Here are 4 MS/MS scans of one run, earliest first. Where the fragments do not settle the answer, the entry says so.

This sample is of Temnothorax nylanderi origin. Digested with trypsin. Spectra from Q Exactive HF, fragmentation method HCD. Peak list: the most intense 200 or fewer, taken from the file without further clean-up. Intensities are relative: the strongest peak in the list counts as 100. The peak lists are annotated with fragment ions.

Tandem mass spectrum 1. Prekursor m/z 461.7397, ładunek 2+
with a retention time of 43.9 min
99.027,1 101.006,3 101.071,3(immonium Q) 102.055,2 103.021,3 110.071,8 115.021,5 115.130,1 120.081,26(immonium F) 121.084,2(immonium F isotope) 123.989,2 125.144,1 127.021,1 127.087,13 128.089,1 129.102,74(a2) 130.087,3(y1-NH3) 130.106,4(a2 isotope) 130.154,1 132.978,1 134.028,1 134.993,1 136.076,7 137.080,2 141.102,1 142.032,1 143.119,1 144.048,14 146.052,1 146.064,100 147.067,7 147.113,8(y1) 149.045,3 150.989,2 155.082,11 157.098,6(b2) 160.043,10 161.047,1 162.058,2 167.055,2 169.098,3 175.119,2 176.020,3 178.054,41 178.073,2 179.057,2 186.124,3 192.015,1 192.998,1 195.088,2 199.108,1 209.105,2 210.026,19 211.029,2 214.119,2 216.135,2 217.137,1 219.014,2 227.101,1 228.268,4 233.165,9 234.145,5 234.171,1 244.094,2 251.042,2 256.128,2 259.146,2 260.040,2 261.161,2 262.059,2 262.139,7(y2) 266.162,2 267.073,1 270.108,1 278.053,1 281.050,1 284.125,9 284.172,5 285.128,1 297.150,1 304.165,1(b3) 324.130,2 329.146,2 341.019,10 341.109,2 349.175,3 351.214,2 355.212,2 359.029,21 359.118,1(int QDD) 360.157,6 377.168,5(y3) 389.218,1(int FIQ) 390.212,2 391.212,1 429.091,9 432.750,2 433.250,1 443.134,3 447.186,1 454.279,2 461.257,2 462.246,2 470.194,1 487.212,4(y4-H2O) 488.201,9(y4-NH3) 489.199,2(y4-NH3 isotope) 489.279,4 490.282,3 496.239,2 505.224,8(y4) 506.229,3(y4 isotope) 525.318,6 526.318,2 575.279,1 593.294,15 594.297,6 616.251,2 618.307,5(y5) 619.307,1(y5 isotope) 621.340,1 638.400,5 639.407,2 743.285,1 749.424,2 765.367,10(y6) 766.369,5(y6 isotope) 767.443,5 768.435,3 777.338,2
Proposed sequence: GVFIQDDK selected as M+1
Chance of being right: 0.90
Formula: C41H64N10O14
Calculated mass: 920.4603 Da
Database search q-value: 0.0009

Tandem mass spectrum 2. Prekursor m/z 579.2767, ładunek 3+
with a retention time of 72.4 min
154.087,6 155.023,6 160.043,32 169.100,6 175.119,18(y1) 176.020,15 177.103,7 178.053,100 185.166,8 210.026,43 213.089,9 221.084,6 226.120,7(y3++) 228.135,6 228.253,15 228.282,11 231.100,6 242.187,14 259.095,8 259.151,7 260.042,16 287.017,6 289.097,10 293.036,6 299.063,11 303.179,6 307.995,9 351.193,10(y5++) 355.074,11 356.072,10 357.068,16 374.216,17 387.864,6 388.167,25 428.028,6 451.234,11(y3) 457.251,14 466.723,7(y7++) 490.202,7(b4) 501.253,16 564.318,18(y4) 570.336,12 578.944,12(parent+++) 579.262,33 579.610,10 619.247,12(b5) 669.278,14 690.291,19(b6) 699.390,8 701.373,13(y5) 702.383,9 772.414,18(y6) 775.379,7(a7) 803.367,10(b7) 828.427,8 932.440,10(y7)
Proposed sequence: RSDMEALC(cam)AHLFER selected as M+1
Chance of being right: 0.99
Formula: C72H115N23O23S2
Calculated mass: 1733.7978 Da
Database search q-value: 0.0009

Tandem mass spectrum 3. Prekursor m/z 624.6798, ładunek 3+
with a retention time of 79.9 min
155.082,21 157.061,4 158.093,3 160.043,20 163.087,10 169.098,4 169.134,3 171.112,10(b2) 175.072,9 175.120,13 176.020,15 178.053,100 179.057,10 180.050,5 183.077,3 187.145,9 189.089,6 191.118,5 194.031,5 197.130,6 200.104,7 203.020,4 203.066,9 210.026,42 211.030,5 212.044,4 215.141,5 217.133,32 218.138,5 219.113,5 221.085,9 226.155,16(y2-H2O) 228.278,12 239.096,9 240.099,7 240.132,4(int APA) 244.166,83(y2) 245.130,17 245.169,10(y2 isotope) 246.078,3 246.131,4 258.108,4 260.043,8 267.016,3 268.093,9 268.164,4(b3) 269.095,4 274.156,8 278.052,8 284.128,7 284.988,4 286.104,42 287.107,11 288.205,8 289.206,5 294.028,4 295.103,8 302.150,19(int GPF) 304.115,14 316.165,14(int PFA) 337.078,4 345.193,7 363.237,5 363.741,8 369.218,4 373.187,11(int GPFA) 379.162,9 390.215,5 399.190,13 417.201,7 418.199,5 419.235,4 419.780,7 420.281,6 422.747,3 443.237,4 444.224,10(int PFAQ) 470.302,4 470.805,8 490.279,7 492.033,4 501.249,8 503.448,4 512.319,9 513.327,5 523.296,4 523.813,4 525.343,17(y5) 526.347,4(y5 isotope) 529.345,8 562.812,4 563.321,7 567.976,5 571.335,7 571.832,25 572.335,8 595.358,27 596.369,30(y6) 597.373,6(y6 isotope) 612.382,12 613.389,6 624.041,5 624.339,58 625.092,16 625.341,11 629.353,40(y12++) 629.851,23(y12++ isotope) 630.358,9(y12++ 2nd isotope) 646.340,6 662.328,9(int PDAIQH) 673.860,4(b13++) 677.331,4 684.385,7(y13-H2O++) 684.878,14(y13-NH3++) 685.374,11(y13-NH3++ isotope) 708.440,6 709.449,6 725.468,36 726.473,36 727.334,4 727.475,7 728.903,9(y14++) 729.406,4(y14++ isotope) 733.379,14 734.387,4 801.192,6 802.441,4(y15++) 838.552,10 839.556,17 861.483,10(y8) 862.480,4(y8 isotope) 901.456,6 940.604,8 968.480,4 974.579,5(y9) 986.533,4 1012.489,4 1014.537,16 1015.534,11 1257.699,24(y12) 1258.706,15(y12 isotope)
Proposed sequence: IGPFAQPDAIQHAPALPK selected as M+1
Chance of being right: 0.99
Formula: C87H135N23O23
Calculated mass: 1870.0101 Da
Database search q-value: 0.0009

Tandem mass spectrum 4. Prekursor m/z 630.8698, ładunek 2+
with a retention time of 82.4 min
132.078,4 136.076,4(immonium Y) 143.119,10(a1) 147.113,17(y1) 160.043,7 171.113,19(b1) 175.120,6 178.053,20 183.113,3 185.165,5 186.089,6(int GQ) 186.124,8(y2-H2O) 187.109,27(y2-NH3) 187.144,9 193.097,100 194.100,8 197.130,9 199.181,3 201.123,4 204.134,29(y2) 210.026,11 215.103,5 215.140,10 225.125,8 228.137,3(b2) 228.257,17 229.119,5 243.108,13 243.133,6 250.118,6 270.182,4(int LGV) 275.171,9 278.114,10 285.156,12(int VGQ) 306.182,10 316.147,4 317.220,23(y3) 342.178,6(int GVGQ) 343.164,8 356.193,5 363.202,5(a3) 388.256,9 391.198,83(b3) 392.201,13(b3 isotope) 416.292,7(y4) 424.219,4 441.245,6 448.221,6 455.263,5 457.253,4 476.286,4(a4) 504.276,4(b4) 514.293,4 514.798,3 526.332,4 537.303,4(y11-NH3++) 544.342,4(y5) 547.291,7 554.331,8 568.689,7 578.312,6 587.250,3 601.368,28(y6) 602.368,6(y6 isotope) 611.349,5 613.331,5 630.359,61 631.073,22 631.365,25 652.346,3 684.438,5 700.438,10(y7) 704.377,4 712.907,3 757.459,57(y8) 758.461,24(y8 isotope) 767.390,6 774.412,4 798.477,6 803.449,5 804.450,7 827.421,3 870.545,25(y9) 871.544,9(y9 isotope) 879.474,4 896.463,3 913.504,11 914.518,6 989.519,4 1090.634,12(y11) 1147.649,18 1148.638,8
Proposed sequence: (cam)-LGYLGVGQVIGK
Chance of being right: 0.60